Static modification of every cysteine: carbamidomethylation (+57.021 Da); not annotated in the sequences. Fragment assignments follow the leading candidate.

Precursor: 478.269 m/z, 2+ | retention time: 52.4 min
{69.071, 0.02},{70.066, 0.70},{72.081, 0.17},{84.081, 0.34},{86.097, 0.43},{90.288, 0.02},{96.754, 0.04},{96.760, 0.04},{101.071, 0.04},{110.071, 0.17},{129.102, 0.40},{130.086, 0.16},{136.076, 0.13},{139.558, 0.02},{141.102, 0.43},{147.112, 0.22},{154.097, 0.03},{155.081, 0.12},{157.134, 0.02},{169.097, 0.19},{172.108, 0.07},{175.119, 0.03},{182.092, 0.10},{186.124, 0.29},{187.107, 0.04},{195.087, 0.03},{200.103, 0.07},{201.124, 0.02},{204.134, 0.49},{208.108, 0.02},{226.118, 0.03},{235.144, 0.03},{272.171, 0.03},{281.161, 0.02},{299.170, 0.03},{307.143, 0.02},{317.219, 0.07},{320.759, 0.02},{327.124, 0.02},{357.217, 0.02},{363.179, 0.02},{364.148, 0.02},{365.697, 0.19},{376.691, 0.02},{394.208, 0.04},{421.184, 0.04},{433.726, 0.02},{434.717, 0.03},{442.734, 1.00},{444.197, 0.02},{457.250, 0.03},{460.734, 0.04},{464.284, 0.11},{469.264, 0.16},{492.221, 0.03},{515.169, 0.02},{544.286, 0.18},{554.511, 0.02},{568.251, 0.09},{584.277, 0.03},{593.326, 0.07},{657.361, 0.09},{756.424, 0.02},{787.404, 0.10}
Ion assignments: 175.12: y1 +R; 272.17: y2 +P; 457.25: y4 +GQ; 544.29: y5 +S; 657.36: y6 +I; 756.42: y7 +V; 200.10: b2 +QA; 299.17: b3 +V; 182.09: b2-H2O; 281.16: b3-H2O; 101.07: a1; 172.11: a2; 469.26: prec-H2O²⁺; 70.07: imm(P); 72.08: imm(V); 86.10: imm(L/I)
Putative IDs:
#1 QAVISGQPR (secure)
Mods: none | Elemental formula: C40H70N14O13 | Theoretical neutral mass: 954.5247 Da | Bonds covered: 6 of 8 | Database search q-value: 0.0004 | Source protein: serine C-palmitoyltransferase (TRIADDRAFT_30228, B3S6J9) | Stretches of unproven order: Q1-A2, G6-Q7
Further peaks fit a co-eluting peptide: APGHEFIGK, 2+, precursor 478.25. Ions: 147.11: y1; 169.10: b2; 204.13: y2; 226.12: b3; 317.22: y3; 363.18: b4; 464.28: y4; 492.22: b5; 593.33: y5; 787.40: y7

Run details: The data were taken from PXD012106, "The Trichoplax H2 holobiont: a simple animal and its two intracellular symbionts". Organism of origin: Trichoplax sp. H2. The sample: material: whole animals. The digesting enzyme was trypsin. How were the spectra acquired? On Q Exactive, using HCD.